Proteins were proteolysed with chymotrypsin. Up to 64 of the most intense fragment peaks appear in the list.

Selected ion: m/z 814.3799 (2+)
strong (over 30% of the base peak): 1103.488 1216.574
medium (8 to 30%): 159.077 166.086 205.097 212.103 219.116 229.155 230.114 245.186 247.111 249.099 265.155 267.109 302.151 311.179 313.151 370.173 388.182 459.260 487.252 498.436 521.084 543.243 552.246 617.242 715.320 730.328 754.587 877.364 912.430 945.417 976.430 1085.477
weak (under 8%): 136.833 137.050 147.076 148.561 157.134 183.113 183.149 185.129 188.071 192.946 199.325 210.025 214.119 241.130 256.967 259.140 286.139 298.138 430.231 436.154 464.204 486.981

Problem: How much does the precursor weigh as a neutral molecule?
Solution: Taking the proton mass 1.00728 off the m/z and then multiplying by 2 gives 1626.745 Da.

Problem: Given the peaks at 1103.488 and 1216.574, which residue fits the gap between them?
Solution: The peaks are 113.086 apart, matching leucine or isoleucine (L/I) with residue mass 113.084.

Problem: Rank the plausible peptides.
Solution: SATQVKEEDDLM(ox)VF, probability 0.99

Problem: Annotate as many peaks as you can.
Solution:
mz,ion
159.077,b2
166.086,y1
265.155,y2
370.173,b4-H2O
388.182,b4
459.260,a5
487.252,b5
543.243,b10-H2O^2+
552.246,b10^2+
1085.477,b10-H2O
1103.488,b10
1216.574,b11

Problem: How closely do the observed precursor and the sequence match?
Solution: The theoretical value, m/z 814.3796, yields a relative error of +0.3 ppm.

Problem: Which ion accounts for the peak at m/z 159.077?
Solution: mz=159.077; ion=b2; description=the first 2 residues (SA), charge 1+

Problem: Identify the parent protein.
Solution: Probable ATP-dependent RNA helicase DDX55 homolog (ZK512.2, P34640), residues 197 to 210; number of other genes with the same peptide: 1.